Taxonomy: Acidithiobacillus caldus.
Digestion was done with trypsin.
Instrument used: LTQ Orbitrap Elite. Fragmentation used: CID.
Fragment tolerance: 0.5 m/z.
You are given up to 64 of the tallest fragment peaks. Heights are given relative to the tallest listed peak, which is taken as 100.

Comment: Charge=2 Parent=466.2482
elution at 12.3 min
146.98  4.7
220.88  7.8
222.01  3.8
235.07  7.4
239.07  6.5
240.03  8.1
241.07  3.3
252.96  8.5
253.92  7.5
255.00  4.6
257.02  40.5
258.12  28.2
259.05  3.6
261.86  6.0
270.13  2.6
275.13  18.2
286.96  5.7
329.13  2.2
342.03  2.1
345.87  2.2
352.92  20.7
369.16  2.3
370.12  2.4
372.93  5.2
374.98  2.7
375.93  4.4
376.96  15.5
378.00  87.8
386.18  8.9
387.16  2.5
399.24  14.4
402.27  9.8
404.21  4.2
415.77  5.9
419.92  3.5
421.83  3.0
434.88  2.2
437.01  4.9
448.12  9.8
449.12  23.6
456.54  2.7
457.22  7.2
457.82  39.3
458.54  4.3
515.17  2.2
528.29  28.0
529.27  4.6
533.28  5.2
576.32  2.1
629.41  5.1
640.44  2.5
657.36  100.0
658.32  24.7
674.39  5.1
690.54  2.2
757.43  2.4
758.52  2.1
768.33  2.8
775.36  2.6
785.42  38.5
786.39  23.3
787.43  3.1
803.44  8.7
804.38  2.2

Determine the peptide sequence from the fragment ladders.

The neutral mass of the precursor (m/z 466.2482, 2+) is 930.482 Da.

y series, C-terminal end first, starting from the mass of water plus a proton (19.018):
y2 275.13: +256.11 = maybe K/Q + K/Q
y3 404.21: +129.08 = E
y4 533.28: +129.07 = E
y6 775.36: +242.08 = a gap that fits E + L/I, or K/Q + N (order open)
Going from the last y ion to the whole peptide (MH+): 156.13 = R

b ions in order from the N-terminus, measured from a proton (1.007):
b2 270.13: +269.12 = a gap that fits L/I + R (order open)
b3 399.24: +129.11 = E
b4 528.29: +129.05 = E
b5 657.36: +129.07 = E
b6 785.42: +128.06 = K/Q
What remains between the final b ion and the whole peptide (MH+, less water)? 128.06 = K/Q

b 270.13 plus y 775.36 differs from the neutral mass plus two protons by 112.99 = L/I

The peptide assignment is RLEEEQK, for which the calculated mass is 930.477 Da. The masses do not tell L from I or K from Q, so that choice is not read from the ladders.

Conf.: near certain
Peak identities: 270.13: b2, 275.13: y2, 386.18: y3-H2O, 399.24: b3, 404.21: y3, 515.17: y4-H2O, 528.29: b4, 529.27: b4 isotope, 533.28: y4, 657.36: b5, 658.32: b5 isotope, 768.33: b6-NH3, 775.36: y6, 785.42: b6, 786.39: b6 isotope